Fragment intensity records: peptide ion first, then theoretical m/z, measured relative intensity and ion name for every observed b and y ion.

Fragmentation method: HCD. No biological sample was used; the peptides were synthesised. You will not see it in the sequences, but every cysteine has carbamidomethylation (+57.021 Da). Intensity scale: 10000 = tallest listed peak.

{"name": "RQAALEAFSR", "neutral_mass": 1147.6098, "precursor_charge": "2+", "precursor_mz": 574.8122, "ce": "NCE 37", "msms": {"175.119": [10000, "y1"], "262.151": [1512, "y2"], "270.666": [246, "b5(2+)"], "285.167": [798, "b2"], "335.188": [837, "b6(2+)"], "356.204": [704, "b3"], "361.695": [90, "y6(2+)"], "370.706": [609, "b7(2+)"], "409.219": [839, "y3"], "427.241": [1715, "b4"], "444.240": [55, "b8(2+)"], "480.257": [7119, "y4"], "487.756": [801, "b9(2+)"], "496.762": [75, "y9(2+)"], "540.325": [2769, "b5"], "609.299": [1614, "y5"], "669.368": [8877, "b6"], "722.383": [1622, "y6"], "740.405": [6655, "b7"], "793.420": [2192, "y7"], "864.457": [5063, "y8"], "887.473": [2217, "b8"], "974.505": [1987, "b9"], "992.516": [5259, "y9"]}}

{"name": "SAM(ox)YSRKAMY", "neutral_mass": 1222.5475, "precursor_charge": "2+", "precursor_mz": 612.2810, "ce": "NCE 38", "msms": {"159.076": [6929, "b2"], "182.081": [3503, "y1"], "306.112": [1733, "b3"], "313.122": [2219, "y2"], "378.197": [503, "y6(2+)"], "456.224": [1807, "b8(2+)"], "459.729": [1049, "y7(2+)"], "512.254": [770, "y4"], "521.744": [432, "b9(2+)"], "533.246": [1167, "y8(2+)"], "568.765": [728, "y9(2+)"], "668.355": [1266, "y5"], "712.308": [234, "b6"], "755.387": [7139, "y6"], "840.403": [621, "b7"], "911.440": [1118, "b8"], "918.450": [10000, "y7"], "1042.481": [301, "b9"], "1065.486": [1348, "y8"]}}

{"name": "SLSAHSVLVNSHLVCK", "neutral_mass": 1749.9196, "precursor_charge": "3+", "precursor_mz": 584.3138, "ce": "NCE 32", "msms": {"147.113": [6050, "y1"], "201.123": [8926, "b2"], "288.155": [3118, "b3"], "307.143": [10000, "y2"], "328.681": [3577, "y5(2+)"], "341.680": [379, "b7(2+)"], "359.193": [294, "b4"], "372.197": [2800, "y6(2+)"], "398.222": [474, "b8(2+)"], "406.212": [6143, "y3"], "429.219": [2852, "y7(2+)"], "478.753": [2485, "y8(2+)"], "496.251": [2749, "b5"], "504.777": [396, "b10(2+)"], "519.296": [6582, "y4"], "535.295": [3186, "y9(2+)"], "548.293": [358, "b11(2+)"], "583.283": [2341, "b6"], "584.829": [6616, "y10(2+)"], "616.823": [3816, "b12(2+)"], "628.345": [5137, "y11(2+)"], "656.355": [4268, "y5"], "673.365": [2708, "b13(2+)"], "682.352": [4819, "b7"], "696.874": [8232, "y12(2+)"], "722.899": [1851, "b14(2+)"], "732.393": [1970, "y13(2+)"], "743.387": [4114, "y6"], "775.909": [9736, "y14(2+)"], "795.436": [7539, "b8"], "802.914": [509, "b15(2+)"], "832.451": [569, "y15(2+)"], "857.430": [7720, "y7"], "894.504": [2212, "b9"], "956.498": [3855, "y8"], "1008.547": [1045, "b10"], "1069.582": [3406, "y9"], "1095.579": [1348, "b11"], "1168.651": [1626, "y10"], "1255.683": [2556, "y11"]}}

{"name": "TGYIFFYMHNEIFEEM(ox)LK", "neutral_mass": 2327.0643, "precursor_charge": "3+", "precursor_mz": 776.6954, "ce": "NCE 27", "msms": {"147.113": [413, "y1"], "159.076": [1289, "b2"], "260.197": [533, "y2"], "322.140": [8999, "b3"], "406.697": [263, "y6(2+)"], "407.232": [1409, "y3"], "435.224": [1290, "b4"], "536.275": [710, "y4"], "582.292": [492, "b5"], "653.311": [1737, "y10(2+)"], "665.317": [820, "y5"], "702.308": [292, "b11(2+)"], "718.831": [945, "y11(2+)"], "729.361": [188, "b6"], "800.363": [2334, "y12(2+)"], "812.386": [2085, "y6"], "873.897": [4006, "y13(2+)"], "925.470": [1149, "y7"], "947.431": [10000, "y14(2+)"], "1003.973": [4114, "y15(2+)"], "1054.513": [773, "y8"], "1085.505": [953, "y16(2+)"], "1114.016": [620, "y17(2+)"], "1168.555": [872, "y9"], "1305.614": [821, "y10"], "1403.609": [252, "b11"], "1436.655": [331, "y11"]}}

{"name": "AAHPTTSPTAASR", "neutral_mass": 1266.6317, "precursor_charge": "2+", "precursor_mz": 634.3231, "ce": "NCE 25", "msms": {"280.140": [6768, "b3"], "478.241": [99, "b5"], "494.757": [922, "y10(2+)"], "563.286": [5186, "y11(2+)"], "579.289": [126, "b6"], "598.805": [216, "y12(2+)"], "602.326": [283, "y6"], "666.321": [105, "b7"], "689.358": [292, "y7"], "790.405": [350, "y8"], "891.453": [461, "y9"], "988.506": [10000, "y10"]}}

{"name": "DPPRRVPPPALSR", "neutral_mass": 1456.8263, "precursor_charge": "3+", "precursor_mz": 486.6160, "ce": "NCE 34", "msms": {"175.119": [8393, "y1"], "213.087": [883, "b2"], "262.151": [372, "y2"], "272.166": [891, "y5(2+)"], "311.675": [1334, "b5(2+)"], "320.692": [3560, "y6(2+)"], "361.209": [547, "b6(2+)"], "369.219": [6440, "y7(2+)"], "375.235": [637, "y3"], "409.735": [270, "b7(2+)"], "446.272": [1794, "y4"], "496.804": [954, "y9(2+)"], "542.307": [766, "b10(2+)"], "543.325": [10000, "y5"], "574.854": [404, "y10(2+)"], "598.849": [661, "b11(2+)"], "623.381": [550, "y11(2+)"], "640.378": [4251, "y6"], "737.430": [5276, "y7"], "836.499": [741, "y8"]}}

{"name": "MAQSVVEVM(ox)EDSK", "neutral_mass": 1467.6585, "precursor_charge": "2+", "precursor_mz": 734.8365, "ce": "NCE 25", "msms": {"147.113": [159, "y1"], "203.085": [983, "b2"], "234.145": [584, "y2"], "331.143": [2427, "b3"], "349.172": [359, "y3"], "418.175": [1178, "b4"], "427.184": [20, "y7(2+)"], "476.718": [167, "y8(2+)"], "478.214": [512, "y4"], "517.244": [1293, "b5"], "526.252": [213, "y9(2+)"], "616.312": [503, "b6"], "625.250": [1262, "y5"], "633.798": [1327, "y11(2+)"], "669.316": [322, "y12(2+)"], "724.318": [1825, "y6"], "745.355": [252, "b7"], "844.423": [150, "b8"], "853.361": [4121, "y7"], "952.429": [10000, "y8"], "991.459": [76, "b9"], "1051.498": [2072, "y9"], "1120.501": [259, "b10"], "1138.530": [3760, "y10"], "1235.528": [79, "b11"], "1266.588": [487, "y11"], "1322.560": [45, "b12"], "1337.625": [265, "y12"]}}

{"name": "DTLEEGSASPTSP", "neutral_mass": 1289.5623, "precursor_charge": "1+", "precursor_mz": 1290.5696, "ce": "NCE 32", "msms": {"116.071": [1298, "y1"], "203.103": [5317, "y2"], "217.082": [1120, "b2"], "304.150": [1316, "y3"], "330.166": [1547, "b3"], "401.203": [10000, "y4"], "459.209": [3784, "b4"], "488.235": [3831, "y5"], "588.251": [3201, "b5"], "645.273": [2216, "b6"], "732.305": [2272, "b7"], "803.342": [1483, "b8"], "890.374": [2898, "b9"]}}

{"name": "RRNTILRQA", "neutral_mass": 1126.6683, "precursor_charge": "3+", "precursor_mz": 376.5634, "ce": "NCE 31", "msms": {"157.108": [1718, "b2(2+)"], "214.130": [1061, "b3(2+)"], "218.114": [280, "y2"], "264.654": [1300, "b4(2+)"], "321.196": [2729, "b5(2+)"], "374.215": [1705, "y3"], "377.738": [2937, "b6(2+)"], "455.788": [2416, "b7(2+)"], "487.299": [10000, "y4"], "600.383": [2130, "y5"], "701.430": [1216, "y6"], "815.473": [482, "y7"]}}

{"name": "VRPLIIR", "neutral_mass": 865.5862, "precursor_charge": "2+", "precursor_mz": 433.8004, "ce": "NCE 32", "msms": {"175.119": [3560, "y1"], "233.660": [35, "b4(2+)"], "256.177": [2231, "b2"], "288.203": [246, "y2"], "290.202": [48, "b5(2+)"], "306.216": [1587, "y5(2+)"], "384.266": [813, "y6(2+)"], "401.287": [484, "y3"], "466.314": [744, "b4"], "514.371": [427, "y4"], "579.398": [2401, "b5"], "611.424": [10000, "y5"], "692.482": [1504, "b6"]}}

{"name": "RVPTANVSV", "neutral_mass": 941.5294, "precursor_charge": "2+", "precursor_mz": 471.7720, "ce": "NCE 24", "msms": {"118.086": [1283, "y1"], "205.118": [7139, "y2"], "256.177": [723, "b2"], "263.161": [78, "b5(2+)"], "304.187": [406, "y3"], "320.182": [1742, "b6(2+)"], "369.716": [3401, "b7(2+)"], "413.233": [3564, "b8(2+)"], "418.230": [55, "y4"], "454.277": [487, "b4"], "525.314": [970, "b5"], "639.357": [8257, "b6"], "687.367": [398, "y7"], "738.426": [10000, "b7"], "825.458": [2372, "b8"]}}